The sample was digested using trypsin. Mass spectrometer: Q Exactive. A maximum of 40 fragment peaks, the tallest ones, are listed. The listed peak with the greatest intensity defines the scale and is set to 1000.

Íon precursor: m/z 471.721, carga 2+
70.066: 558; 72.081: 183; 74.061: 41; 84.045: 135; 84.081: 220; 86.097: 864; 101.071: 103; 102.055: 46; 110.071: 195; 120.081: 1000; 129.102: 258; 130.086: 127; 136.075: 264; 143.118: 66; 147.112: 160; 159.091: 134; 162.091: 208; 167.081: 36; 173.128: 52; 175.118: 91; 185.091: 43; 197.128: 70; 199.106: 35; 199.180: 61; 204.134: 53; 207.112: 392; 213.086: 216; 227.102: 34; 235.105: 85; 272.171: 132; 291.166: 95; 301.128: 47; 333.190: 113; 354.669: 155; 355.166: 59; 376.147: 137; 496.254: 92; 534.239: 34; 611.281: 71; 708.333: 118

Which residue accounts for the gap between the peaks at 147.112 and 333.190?
The difference is 186.078, which corresponds to tryptophan (W), residue mass 186.079.

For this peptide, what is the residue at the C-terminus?
Lysine, i.e. K.

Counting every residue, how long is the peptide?
A total of 7 residues.

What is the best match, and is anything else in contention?
FSPDYWK - very strong

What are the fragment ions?
y1 = 147.112, y2 = 333.190, y3 = 496.254, y4 = 611.281, y5 = 708.333, y5(2+) = 354.669, b2 = 235.105, y1-18 = 129.102, y1-17 = 130.086, a2 = 207.112, internal-SP-18 = 167.081, internal-SP = 185.091, internal-PD = 213.086, internal-PDY = 376.147, immonium P = 70.066, immonium K-17 = 84.081, immonium F = 120.081, immonium Y = 136.075, immonium W = 159.091

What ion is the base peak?
m/z 120.081 is assigned as immonium F, that is, the immonium ion of phenylalanine.

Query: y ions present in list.
y1, y2, y3, y4 and y5.

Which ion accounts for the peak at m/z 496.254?
Peak m/z 496.254 -> y3: the last 3 residues (YWK), charge 1+.

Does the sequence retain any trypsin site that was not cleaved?
Missed cleavages: none.